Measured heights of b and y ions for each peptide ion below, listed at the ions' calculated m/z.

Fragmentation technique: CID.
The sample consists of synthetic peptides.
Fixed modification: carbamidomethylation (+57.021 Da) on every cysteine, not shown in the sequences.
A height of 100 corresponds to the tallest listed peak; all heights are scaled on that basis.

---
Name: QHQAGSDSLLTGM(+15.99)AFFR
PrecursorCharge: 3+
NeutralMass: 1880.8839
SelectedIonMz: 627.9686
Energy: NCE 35
peak_list:
  - {mz: 175.119, intensity: 1, label: "y1"}
  - {mz: 233.114, intensity: 1, label: "b4(2+)"}
  - {mz: 235.132, intensity: 1, label: "y3(2+)"}
  - {mz: 266.125, intensity: 2, label: "b2"}
  - {mz: 305.141, intensity: 1, label: "b6(2+)"}
  - {mz: 322.187, intensity: 32, label: "y2"}
  - {mz: 344.168, intensity: 2, label: "y5(2+)"}
  - {mz: 362.654, intensity: 1, label: "b7(2+)"}
  - {mz: 372.679, intensity: 3, label: "y6(2+)"}
  - {mz: 394.183, intensity: 2, label: "b3"}
  - {mz: 406.170, intensity: 3, label: "b8(2+)"}
  - {mz: 423.202, intensity: 23, label: "y7(2+)"}
  - {mz: 462.712, intensity: 20, label: "b9(2+)"}
  - {mz: 465.220, intensity: 2, label: "b4"}
  - {mz: 469.256, intensity: 21, label: "y3"}
  - {mz: 479.744, intensity: 23, label: "y8(2+)"}
  - {mz: 519.254, intensity: 61, label: "b10(2+)"}
  - {mz: 522.242, intensity: 4, label: "b5"}
  - {mz: 536.286, intensity: 4, label: "y9(2+)"}
  - {mz: 540.293, intensity: 12, label: "y4"}
  - {mz: 569.778, intensity: 73, label: "b11(2+)"}
  - {mz: 598.289, intensity: 15, label: "b12(2+)"}
  - {mz: 609.274, intensity: 100, label: "b6"}
  - {mz: 637.316, intensity: 1, label: "y11(2+)"}
  - {mz: 671.806, intensity: 14, label: "b13(2+)"}
  - {mz: 687.328, intensity: 14, label: "y5"}
  - {mz: 707.325, intensity: 28, label: "b14(2+)"}
  - {mz: 709.343, intensity: 1, label: "y13(2+)"}
  - {mz: 724.301, intensity: 3, label: "b7"}
  - {mz: 744.350, intensity: 84, label: "y6"}
  - {mz: 780.859, intensity: 68, label: "b15(2+)"}
  - {mz: 808.891, intensity: 2, label: "y15(2+)"}
  - {mz: 811.333, intensity: 6, label: "b8"}
  - {mz: 845.397, intensity: 81, label: "y7"}
  - {mz: 854.393, intensity: 38, label: "b16(2+)"}
  - {mz: 877.420, intensity: 1, label: "y16(2+)"}
  - {mz: 924.417, intensity: 18, label: "b9"}
  - {mz: 958.482, intensity: 18, label: "y8"}
  - {mz: 1037.501, intensity: 9, label: "b10"}
  - {mz: 1071.566, intensity: 1, label: "y9"}
  - {mz: 1138.549, intensity: 2, label: "b11"}
  - {mz: 1158.598, intensity: 1, label: "y10"}
  - {mz: 1195.570, intensity: 1, label: "b12"}

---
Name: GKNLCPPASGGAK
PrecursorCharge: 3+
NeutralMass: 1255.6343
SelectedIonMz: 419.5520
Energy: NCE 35
peak_list:
  - {mz: 147.113, intensity: 1, label: "y1"}
  - {mz: 186.124, intensity: 1, label: "b2"}
  - {mz: 207.129, intensity: 1, label: "b4(2+)"}
  - {mz: 210.116, intensity: 1, label: "y5(2+)"}
  - {mz: 218.150, intensity: 1, label: "y2"}
  - {mz: 245.635, intensity: 1, label: "y6(2+)"}
  - {mz: 275.171, intensity: 1, label: "y3"}
  - {mz: 287.144, intensity: 19, label: "b5(2+)"}
  - {mz: 294.161, intensity: 2, label: "y7(2+)"}
  - {mz: 300.167, intensity: 1, label: "b3"}
  - {mz: 332.193, intensity: 1, label: "y4"}
  - {mz: 335.671, intensity: 17, label: "b6(2+)"}
  - {mz: 342.687, intensity: 100, label: "y8(2+)"}
  - {mz: 384.197, intensity: 6, label: "b7(2+)"}
  - {mz: 413.251, intensity: 5, label: "b4"}
  - {mz: 422.703, intensity: 1, label: "y9(2+)"}
  - {mz: 463.232, intensity: 1, label: "b9(2+)"}
  - {mz: 479.245, intensity: 1, label: "y10(2+)"}
  - {mz: 490.262, intensity: 4, label: "y6"}
  - {mz: 520.253, intensity: 1, label: "b11(2+)"}
  - {mz: 536.266, intensity: 2, label: "y11(2+)"}
  - {mz: 573.281, intensity: 39, label: "b5"}
  - {mz: 587.315, intensity: 17, label: "y7"}
  - {mz: 600.314, intensity: 1, label: "y12(2+)"}
  - {mz: 670.334, intensity: 1, label: "b6"}
  - {mz: 684.367, intensity: 20, label: "y8"}
  - {mz: 838.424, intensity: 1, label: "b8"}
  - {mz: 844.398, intensity: 1, label: "y9"}
  - {mz: 925.456, intensity: 1, label: "b9"}
  - {mz: 1039.499, intensity: 1, label: "b11"}

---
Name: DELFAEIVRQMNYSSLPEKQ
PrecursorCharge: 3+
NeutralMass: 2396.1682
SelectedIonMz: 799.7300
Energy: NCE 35
peak_list:
  - {mz: 245.077, intensity: 6, label: "b2"}
  - {mz: 251.137, intensity: 1, label: "y4(2+)"}
  - {mz: 275.171, intensity: 5, label: "y2"}
  - {mz: 351.195, intensity: 1, label: "y6(2+)"}
  - {mz: 358.161, intensity: 13, label: "b3"}
  - {mz: 394.711, intensity: 1, label: "y7(2+)"}
  - {mz: 404.214, intensity: 1, label: "y3"}
  - {mz: 476.243, intensity: 1, label: "y8(2+)"}
  - {mz: 501.267, intensity: 79, label: "y4"}
  - {mz: 505.229, intensity: 7, label: "b4"}
  - {mz: 533.264, intensity: 5, label: "y9(2+)"}
  - {mz: 537.285, intensity: 8, label: "b9(2+)"}
  - {mz: 576.266, intensity: 5, label: "b5"}
  - {mz: 598.784, intensity: 14, label: "y10(2+)"}
  - {mz: 601.314, intensity: 14, label: "b10(2+)"}
  - {mz: 614.351, intensity: 18, label: "y5"}
  - {mz: 701.383, intensity: 24, label: "y6"}
  - {mz: 705.309, intensity: 9, label: "b6"}
  - {mz: 723.856, intensity: 27, label: "b12(2+)"}
  - {mz: 740.864, intensity: 47, label: "y12(2+)"}
  - {mz: 788.415, intensity: 52, label: "y7"}
  - {mz: 790.398, intensity: 100, label: "y13(2+)"}
  - {mz: 805.388, intensity: 16, label: "b13(2+)"}
  - {mz: 818.393, intensity: 10, label: "b7"}
  - {mz: 846.941, intensity: 17, label: "y14(2+)"}
  - {mz: 848.904, intensity: 16, label: "b14(2+)"}
  - {mz: 892.420, intensity: 10, label: "b15(2+)"}
  - {mz: 911.462, intensity: 17, label: "y15(2+)"}
  - {mz: 917.461, intensity: 21, label: "b8"}
  - {mz: 946.980, intensity: 40, label: "y16(2+)"}
  - {mz: 948.962, intensity: 50, label: "b16(2+)"}
  - {mz: 951.478, intensity: 19, label: "y8"}
  - {mz: 997.488, intensity: 7, label: "b17(2+)"}
  - {mz: 1020.515, intensity: 38, label: "y17(2+)"}
  - {mz: 1062.009, intensity: 20, label: "b18(2+)"}
  - {mz: 1065.521, intensity: 12, label: "y9"}
  - {mz: 1073.563, intensity: 12, label: "b9"}
  - {mz: 1077.057, intensity: 28, label: "y18(2+)"}
  - {mz: 1126.057, intensity: 94, label: "b19(2+)"}
  - {mz: 1141.578, intensity: 3, label: "y19(2+)"}
  - {mz: 1196.562, intensity: 3, label: "y10"}
  - {mz: 1201.621, intensity: 5, label: "b10"}
  - {mz: 1324.620, intensity: 5, label: "y11"}
  - {mz: 1332.662, intensity: 4, label: "b11"}
  - {mz: 1446.705, intensity: 2, label: "b12"}
  - {mz: 1609.768, intensity: 2, label: "b13"}
  - {mz: 1692.874, intensity: 1, label: "y14"}
  - {mz: 1696.800, intensity: 1, label: "b14"}
  - {mz: 1783.832, intensity: 1, label: "b15"}
  - {mz: 1896.916, intensity: 2, label: "b16"}

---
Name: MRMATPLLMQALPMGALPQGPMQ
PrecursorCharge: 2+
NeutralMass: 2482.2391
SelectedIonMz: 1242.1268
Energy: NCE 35
peak_list:
  - {mz: 375.170, intensity: 1, label: "y3"}
  - {mz: 419.189, intensity: 1, label: "b3"}
  - {mz: 432.191, intensity: 6, label: "y4"}
  - {mz: 490.226, intensity: 1, label: "b4"}
  - {mz: 560.250, intensity: 1, label: "y5"}
  - {mz: 591.274, intensity: 5, label: "b5"}
  - {mz: 657.302, intensity: 63, label: "y6"}
  - {mz: 679.361, intensity: 1, label: "b12(2+)"}
  - {mz: 688.327, intensity: 1, label: "b6"}
  - {mz: 727.888, intensity: 1, label: "b13(2+)"}
  - {mz: 770.387, intensity: 12, label: "y7"}
  - {mz: 793.408, intensity: 1, label: "b14(2+)"}
  - {mz: 801.411, intensity: 3, label: "b7"}
  - {mz: 821.919, intensity: 1, label: "b15(2+)"}
  - {mz: 841.424, intensity: 1, label: "y8"}
  - {mz: 857.437, intensity: 1, label: "b16(2+)"}
  - {mz: 898.445, intensity: 4, label: "y9"}
  - {mz: 914.495, intensity: 11, label: "b8"}
  - {mz: 1026.535, intensity: 3, label: "b19(2+)"}
  - {mz: 1029.486, intensity: 2, label: "y10"}
  - {mz: 1045.536, intensity: 13, label: "b9"}
  - {mz: 1055.046, intensity: 3, label: "b20(2+)"}
  - {mz: 1103.572, intensity: 1, label: "b21(2+)"}
  - {mz: 1126.538, intensity: 100, label: "y11"}
  - {mz: 1169.092, intensity: 9, label: "b22(2+)"}
  - {mz: 1173.594, intensity: 9, label: "b10"}
  - {mz: 1176.607, intensity: 1, label: "y22(2+)"}
  - {mz: 1244.631, intensity: 1, label: "b11"}
  - {mz: 1310.660, intensity: 3, label: "y13"}
  - {mz: 1357.715, intensity: 98, label: "b12"}
  - {mz: 1438.718, intensity: 5, label: "y14"}
  - {mz: 1454.768, intensity: 1, label: "b13"}
  - {mz: 1569.759, intensity: 4, label: "y15"}
  - {mz: 1585.808, intensity: 5, label: "b14"}
  - {mz: 1642.830, intensity: 1, label: "b15"}
  - {mz: 1682.843, intensity: 1, label: "y16"}
  - {mz: 1713.867, intensity: 10, label: "b16"}
  - {mz: 1795.927, intensity: 1, label: "y17"}
  - {mz: 1826.951, intensity: 49, label: "b17"}
  - {mz: 1892.979, intensity: 6, label: "y18"}
  - {mz: 1924.004, intensity: 1, label: "b18"}
  - {mz: 1994.027, intensity: 1, label: "y19"}

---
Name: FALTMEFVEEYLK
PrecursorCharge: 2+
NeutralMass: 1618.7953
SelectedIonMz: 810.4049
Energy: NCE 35
peak_list:
  - {mz: 260.197, intensity: 4, label: "y2"}
  - {mz: 332.197, intensity: 8, label: "b3"}
  - {mz: 423.260, intensity: 20, label: "y3"}
  - {mz: 433.245, intensity: 21, label: "b4"}
  - {mz: 552.303, intensity: 42, label: "y4"}
  - {mz: 564.285, intensity: 16, label: "b5"}
  - {mz: 594.286, intensity: 4, label: "y9(2+)"}
  - {mz: 644.810, intensity: 3, label: "y10(2+)"}
  - {mz: 681.345, intensity: 69, label: "y5"}
  - {mz: 693.328, intensity: 25, label: "b6"}
  - {mz: 701.352, intensity: 55, label: "y11(2+)"}
  - {mz: 780.414, intensity: 51, label: "y6"}
  - {mz: 840.396, intensity: 13, label: "b7"}
  - {mz: 927.482, intensity: 80, label: "y7"}
  - {mz: 939.464, intensity: 25, label: "b8"}
  - {mz: 1056.525, intensity: 100, label: "y8"}
  - {mz: 1068.507, intensity: 23, label: "b9"}
  - {mz: 1187.565, intensity: 77, label: "y9"}
  - {mz: 1197.550, intensity: 16, label: "b10"}
  - {mz: 1288.613, intensity: 70, label: "y10"}
  - {mz: 1360.613, intensity: 13, label: "b11"}
  - {mz: 1401.697, intensity: 25, label: "y11"}
  - {mz: 1472.734, intensity: 4, label: "y12"}
  - {mz: 1473.697, intensity: 19, label: "b12"}